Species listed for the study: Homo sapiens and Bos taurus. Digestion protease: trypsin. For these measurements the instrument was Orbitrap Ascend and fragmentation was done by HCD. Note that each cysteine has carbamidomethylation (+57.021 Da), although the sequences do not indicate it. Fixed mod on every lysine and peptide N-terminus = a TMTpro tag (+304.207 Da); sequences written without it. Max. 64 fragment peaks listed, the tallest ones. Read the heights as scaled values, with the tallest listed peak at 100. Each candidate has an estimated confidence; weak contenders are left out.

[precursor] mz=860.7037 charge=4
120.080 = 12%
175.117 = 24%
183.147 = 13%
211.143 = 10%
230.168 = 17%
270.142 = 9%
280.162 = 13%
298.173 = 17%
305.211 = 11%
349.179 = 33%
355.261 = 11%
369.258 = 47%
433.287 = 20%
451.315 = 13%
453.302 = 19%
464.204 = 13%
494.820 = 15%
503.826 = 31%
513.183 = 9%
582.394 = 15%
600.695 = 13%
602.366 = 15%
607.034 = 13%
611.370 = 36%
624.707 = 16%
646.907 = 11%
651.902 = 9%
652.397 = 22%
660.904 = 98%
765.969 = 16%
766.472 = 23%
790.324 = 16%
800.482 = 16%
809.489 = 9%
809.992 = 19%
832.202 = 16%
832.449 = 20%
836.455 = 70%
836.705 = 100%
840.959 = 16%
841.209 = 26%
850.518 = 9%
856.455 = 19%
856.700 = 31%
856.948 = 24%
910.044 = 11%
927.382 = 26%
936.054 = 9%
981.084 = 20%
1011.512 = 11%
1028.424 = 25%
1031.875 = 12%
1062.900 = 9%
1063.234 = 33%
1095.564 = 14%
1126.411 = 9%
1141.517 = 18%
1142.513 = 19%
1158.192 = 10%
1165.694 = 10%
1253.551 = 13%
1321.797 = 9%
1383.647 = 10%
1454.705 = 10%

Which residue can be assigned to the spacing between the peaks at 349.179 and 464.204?
A residue mass of 115.027, that of aspartate (D), matches the observed gap of 115.025.

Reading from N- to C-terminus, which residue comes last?
That is arginine (R).

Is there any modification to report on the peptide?
Yes, phosphorylation on S20.

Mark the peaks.
| m/z | ion |
|---|---|
| 175.117 | y1 |
| 280.162 | int TVP-H2O |
| 298.173 | int TVP |
| 305.211 | tag ion |
| 349.179 | y3 |
| 369.258 | b1++ |
| 433.287 | b2++ |
| 464.204 | y4 |
| 513.183 | y8++ |
| 602.366 | b6-H2O++ |
| 611.370 | b6++ |
| 651.902 | b7-H2O++ |
| 652.397 | b7-NH3++ |
| 660.904 | b7++ |
| 765.969 | b9++ |
| 766.472 | b9++ iso1 |
| 790.324 | y7-H3PO4 |
| 800.482 | b10-H2O++ |
| 809.489 | b10++ |
| 927.382 | y8-H3PO4 |
| 936.054 | b13-H2O++ |
| 1011.512 | y19-H3PO4++ |
| 1028.424 | y9-H3PO4 |
| 1126.411 | y9 |
| 1141.517 | y10-H3PO4 |
| 1142.513 | y10-H3PO4 iso1 |

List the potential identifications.
KQPTGTVPLSVTAALQLTHS[+79.9663]QEDSSR
Certainty: very high